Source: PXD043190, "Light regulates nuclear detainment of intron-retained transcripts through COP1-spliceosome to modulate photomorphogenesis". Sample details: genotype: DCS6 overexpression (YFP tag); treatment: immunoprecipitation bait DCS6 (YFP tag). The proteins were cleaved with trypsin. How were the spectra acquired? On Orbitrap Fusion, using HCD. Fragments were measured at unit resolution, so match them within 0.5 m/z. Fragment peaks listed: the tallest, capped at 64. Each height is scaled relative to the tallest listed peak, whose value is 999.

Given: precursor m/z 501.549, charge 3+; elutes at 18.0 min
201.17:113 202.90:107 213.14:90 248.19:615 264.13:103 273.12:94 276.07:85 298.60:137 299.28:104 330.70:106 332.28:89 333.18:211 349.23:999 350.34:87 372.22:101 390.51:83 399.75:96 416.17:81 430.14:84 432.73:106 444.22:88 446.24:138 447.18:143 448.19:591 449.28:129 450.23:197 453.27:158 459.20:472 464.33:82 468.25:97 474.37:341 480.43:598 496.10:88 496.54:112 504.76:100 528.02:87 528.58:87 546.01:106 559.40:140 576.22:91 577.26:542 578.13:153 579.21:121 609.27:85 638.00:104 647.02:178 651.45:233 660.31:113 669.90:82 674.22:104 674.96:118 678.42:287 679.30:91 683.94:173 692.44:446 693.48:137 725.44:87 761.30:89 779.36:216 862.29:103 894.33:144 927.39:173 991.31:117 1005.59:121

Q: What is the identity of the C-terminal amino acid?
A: K = lysine.

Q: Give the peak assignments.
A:
y2	248.19
y3	349.23
y3 iso1	350.34
y7^2	390.51
y4	448.19
y4 iso1	449.28
b4	480.43
y10^2	576.22
y5	577.26
y5 iso1	578.13
b5	609.27
y12^2	678.42
y6	692.44
y6 iso1	693.48
y7	779.36
y8	894.33

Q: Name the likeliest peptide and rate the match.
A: M(ox)GM(ox)KEDSDEVTTK (0.99)

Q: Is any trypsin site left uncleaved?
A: Missed after K4; count 1.

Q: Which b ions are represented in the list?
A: b4 and b5.